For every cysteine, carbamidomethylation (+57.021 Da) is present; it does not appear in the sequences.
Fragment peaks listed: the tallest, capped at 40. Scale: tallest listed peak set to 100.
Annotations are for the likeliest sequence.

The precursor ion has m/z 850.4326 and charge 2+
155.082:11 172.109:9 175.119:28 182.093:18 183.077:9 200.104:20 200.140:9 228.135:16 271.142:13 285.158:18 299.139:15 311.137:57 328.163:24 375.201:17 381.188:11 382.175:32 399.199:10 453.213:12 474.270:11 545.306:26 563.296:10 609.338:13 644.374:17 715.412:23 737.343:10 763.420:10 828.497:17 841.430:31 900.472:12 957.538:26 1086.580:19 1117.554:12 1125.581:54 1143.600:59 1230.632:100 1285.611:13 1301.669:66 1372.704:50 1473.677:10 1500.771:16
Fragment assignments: 1230.632 is y12, 1301.669 is y13, 1143.600 is y11, 311.137 is b3-NH3, 1125.581 is y11-H2O, 1372.704 is y14, 382.175 is b4-NH3, 841.430 is precursor-H2O²⁺, 175.119 is y1, 545.306 is y5, 957.538 is y9, 328.163 is b3, 715.412 is y7, 200.104 is b2, 1086.580 is y10, 182.093 is b2-H2O, 375.201 is y3, 828.497 is y8, 644.374 is y6, 1500.771 is y15, 271.142 is internal AQA, 453.213 is b5-NH3, 381.188 is b4-H2O, 474.270 is y4, 399.199 is b4, 563.296 is y11-H2O²⁺, 183.077 is b2-NH3, 172.109 is a2
Match: QAQAASGEELAVAVAER
Match confidence: almost certain, 99%
Modifications: none | Precursor mass error: -1.8 ppm | Explained intensity: 84% | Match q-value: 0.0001 | Precursor neutral mass: 1698.851 Da | Cleavage: one end was not made by the enzyme | Residues whose order the peaks leave open: Q1-A2, A15-E16

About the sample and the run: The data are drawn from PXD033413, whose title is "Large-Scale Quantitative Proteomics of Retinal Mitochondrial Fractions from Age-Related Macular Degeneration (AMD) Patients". Species sampled: Homo sapiens. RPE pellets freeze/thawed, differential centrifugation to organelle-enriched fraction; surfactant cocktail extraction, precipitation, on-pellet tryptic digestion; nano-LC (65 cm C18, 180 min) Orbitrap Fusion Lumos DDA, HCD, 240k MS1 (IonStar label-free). The sample: material: retinal pigment epithelium, organelle-enriched fraction; clinical group: early AMD (Minnesota Grading System stage 2). Digestion of the proteins employed trypsin. Tandem mass spectra were obtained on Orbitrap Fusion Lumos.